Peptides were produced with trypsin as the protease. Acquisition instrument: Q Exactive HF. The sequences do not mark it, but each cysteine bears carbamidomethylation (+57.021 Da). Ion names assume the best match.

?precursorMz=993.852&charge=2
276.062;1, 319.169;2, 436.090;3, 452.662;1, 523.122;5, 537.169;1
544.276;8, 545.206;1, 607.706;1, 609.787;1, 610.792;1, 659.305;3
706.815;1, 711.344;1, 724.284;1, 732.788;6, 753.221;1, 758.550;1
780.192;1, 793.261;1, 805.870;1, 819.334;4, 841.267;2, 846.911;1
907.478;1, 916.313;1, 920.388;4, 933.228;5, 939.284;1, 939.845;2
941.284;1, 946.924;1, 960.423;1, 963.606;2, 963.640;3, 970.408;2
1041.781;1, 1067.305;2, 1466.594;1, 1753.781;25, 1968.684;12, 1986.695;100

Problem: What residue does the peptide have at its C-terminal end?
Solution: Arginine [R].

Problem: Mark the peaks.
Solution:
mz,ion
319.169,y3 +SGR
544.276,y5 +PQ
659.305,y6 +D
819.334,y7 +C
920.388,y8 +T
732.788,y13++
276.062,b2 +CD
436.090,b3 +C
523.122,b4 +S
1067.305,b9
724.284,y13-NH3++
1986.695,precursor

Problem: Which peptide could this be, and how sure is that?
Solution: CDCSPCGTETCDPQSGR
Assignment confidence: firm

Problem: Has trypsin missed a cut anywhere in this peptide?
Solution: No.